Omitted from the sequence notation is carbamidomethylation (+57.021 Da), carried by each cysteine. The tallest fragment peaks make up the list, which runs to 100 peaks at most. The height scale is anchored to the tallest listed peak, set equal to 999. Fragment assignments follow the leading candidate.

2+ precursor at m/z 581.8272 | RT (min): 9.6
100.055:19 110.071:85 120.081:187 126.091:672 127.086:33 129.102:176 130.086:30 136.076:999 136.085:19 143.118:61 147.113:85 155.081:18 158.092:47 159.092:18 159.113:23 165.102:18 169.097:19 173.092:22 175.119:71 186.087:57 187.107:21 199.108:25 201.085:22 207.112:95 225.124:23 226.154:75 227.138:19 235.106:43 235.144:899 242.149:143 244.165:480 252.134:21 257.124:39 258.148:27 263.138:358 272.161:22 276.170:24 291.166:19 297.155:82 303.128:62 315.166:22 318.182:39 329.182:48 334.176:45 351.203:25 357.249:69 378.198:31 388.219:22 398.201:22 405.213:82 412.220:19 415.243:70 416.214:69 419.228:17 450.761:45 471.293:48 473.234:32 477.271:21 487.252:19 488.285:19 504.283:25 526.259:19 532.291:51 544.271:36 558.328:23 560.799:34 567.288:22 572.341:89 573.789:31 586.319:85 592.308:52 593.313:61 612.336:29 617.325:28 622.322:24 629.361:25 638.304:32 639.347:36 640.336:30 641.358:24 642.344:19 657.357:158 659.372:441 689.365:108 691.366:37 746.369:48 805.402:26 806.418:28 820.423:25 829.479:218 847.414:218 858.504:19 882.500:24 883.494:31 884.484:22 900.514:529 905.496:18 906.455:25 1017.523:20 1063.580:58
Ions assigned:
ion	m/z
y(1)	147.113
y(2)	244.165
y(3)	357.249
y(4)	471.293
y(5)	572.341
y(6)	659.372
y(7)	829.479
y(7)^2	415.243
y(8)	900.514
y(8)^2	450.761
y(9)	1063.580
y(9)^2	532.291
b(2)	263.138
b(3)	334.176
b(4)	504.283
y(1)-H2O	129.102
y(1)-NH3	130.086
y(2)-H2O	226.154
y(2)-NH3	227.138
y(6)-H2O	641.358
y(6)-NH3	642.344
y(8)-H2O	882.500
y(8)-NH3	883.494
b(4)-NH3	487.252
a(2)	235.144
internal-YA-CO	207.112
internal-YA	235.106
internal-AK[+42.0106]	242.149
internal-STN	303.128
internal-AK[+42.0106]S	329.182
internal-YAK[+42.0106]	405.213
internal-STNL	416.214
internal-K[+42.0106]STN	473.234
K(ac)-NH3 immonium	126.091
Y immonium	136.076
K(ac) immonium	143.118
Best hit: VYAK[+42.0106]STNLPK (0.99)
Mods: acetylation on K4
Molecular formula: C53H87N13O16
Precursor error: +0.4 ppm
Bonds covered: 9 of 9
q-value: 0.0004
Neutral mass: 1161.640 Da
Stretches of unproven order: none

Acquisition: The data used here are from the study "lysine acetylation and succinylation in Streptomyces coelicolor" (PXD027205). Material from Streptomyces coelicolor was analysed. The study maps lysine acetylation and succinylation in Streptomyces coelicolor and tests how deleting the sirtuin-type deacylases CobB1 and CobB2 changes them. Wild type was profiled for the acetylome, and wild type, ∆SccobB1 and ∆SccobB2 were quantified in three biological replicates after antibody enrichment of acetylated or succinylated peptides. Sample conditions: strain: M145; material: mycelium cells; medium: TSB with 50 mM glucose; time: log phase, 2 days. Protease used: trypsin. Spectra were recorded on Q Exactive HF-X using HCD fragmentation.